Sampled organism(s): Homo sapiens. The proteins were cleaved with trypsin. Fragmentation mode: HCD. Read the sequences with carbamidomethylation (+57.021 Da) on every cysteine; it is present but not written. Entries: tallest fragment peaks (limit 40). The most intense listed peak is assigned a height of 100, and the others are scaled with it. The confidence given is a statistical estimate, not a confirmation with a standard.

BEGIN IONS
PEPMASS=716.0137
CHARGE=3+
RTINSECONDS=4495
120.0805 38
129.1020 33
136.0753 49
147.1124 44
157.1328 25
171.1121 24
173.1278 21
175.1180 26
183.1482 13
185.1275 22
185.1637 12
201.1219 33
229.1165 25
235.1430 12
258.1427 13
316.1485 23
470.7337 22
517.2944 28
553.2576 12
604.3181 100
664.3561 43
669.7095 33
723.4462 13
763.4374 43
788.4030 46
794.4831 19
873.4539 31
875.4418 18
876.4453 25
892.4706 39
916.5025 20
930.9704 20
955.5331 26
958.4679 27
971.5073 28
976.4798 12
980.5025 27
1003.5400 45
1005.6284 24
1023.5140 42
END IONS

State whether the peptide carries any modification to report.
Yes, record oxidation on M10.

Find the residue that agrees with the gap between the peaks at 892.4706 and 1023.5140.
The interval measures 131.0434 and matches methionine (M), residue mass 131.0405.

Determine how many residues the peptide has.
Residues: 18.

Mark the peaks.
120.0805 = immonium F, 129.1020 = y(1)-18, 147.1124 = y(1), 201.1219 = internal EV-28, 229.1165 = internal EV, 258.1427 = y(2)-18, 517.2944 = y(4), 553.2576 = b(10)-18^2, 604.3181 = b(5), 664.3561 = y(5), 763.4374 = y(6), 788.4030 = b(7), 875.4418 = b(8), 892.4706 = y(7), 958.4679 = b(9)-18, 976.4798 = b(9), 1023.5140 = y(8)

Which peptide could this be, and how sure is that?
#1 RQAFTPSSTM[Oxidation]MEVFLQEK - 0.95

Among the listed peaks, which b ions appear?
b5, b7, b8 and b9.

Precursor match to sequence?
By calculation the m/z is 716.0151, which means an error of -2.0 ppm.

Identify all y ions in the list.
y1, y4, y5, y6, y7 and y8.